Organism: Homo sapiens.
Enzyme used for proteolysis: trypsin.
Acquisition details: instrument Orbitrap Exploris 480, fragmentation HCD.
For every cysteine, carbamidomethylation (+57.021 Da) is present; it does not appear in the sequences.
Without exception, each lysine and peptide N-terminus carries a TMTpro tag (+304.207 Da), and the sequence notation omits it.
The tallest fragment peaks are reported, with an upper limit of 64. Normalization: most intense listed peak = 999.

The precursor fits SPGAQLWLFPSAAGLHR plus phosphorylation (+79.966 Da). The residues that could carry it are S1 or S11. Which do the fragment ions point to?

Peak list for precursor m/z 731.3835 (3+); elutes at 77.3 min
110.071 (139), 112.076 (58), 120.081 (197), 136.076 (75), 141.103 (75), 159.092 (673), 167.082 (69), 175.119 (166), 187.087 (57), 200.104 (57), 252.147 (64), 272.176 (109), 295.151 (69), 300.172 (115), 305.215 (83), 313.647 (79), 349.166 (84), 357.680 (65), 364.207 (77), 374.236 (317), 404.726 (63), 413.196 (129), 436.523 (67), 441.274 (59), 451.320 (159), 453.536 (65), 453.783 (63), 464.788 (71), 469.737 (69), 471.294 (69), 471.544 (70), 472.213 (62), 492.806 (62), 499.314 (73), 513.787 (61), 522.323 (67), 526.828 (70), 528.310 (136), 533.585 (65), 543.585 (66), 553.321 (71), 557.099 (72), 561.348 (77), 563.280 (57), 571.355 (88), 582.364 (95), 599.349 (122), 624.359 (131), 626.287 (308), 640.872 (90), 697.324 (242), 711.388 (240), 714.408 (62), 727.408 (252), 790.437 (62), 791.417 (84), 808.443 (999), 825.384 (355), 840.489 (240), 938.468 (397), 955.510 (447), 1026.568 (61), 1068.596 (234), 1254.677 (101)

Modified at S1: S[Phospho]PGAQLWLFPSAAGLHR. Modification at S1 explains y(8) at 808.443, b(6) at 938.468 and y(9) at 955.510; modification at S11 does not.

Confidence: very strong, 99%
Fragment ions:
  808.443 y(8)
  159.092 Imm-W
  955.510 y(9)
  938.468 b(6)
  825.384 b(5)
  626.287 b(3)
  727.408 b(5)-H3PO4
  697.324 b(4)
  840.489 b(6)-H3PO4
  711.388 y(7)
  1068.596 y(10)
  120.081 Imm-F
  175.119 y(1)
  110.071 Imm-H
  528.310 b(3)-H3PO4
  624.359 y(6)
  599.349 b(4)-H3PO4
  300.172 int(LW)
  272.176 int(LW-CO)
  1254.677 y(11)
  791.417 y(8)-NH3
  305.215 intact tag
  553.321 y(5)
  295.151 y(2)-NH3
  471.294 b(2)-H3PO4
  404.726 y(8)(2+)
  472.213 b(1)
  790.437 y(8)-H2O
  1026.568 b(7)-H3PO4
  200.104 int(AQ)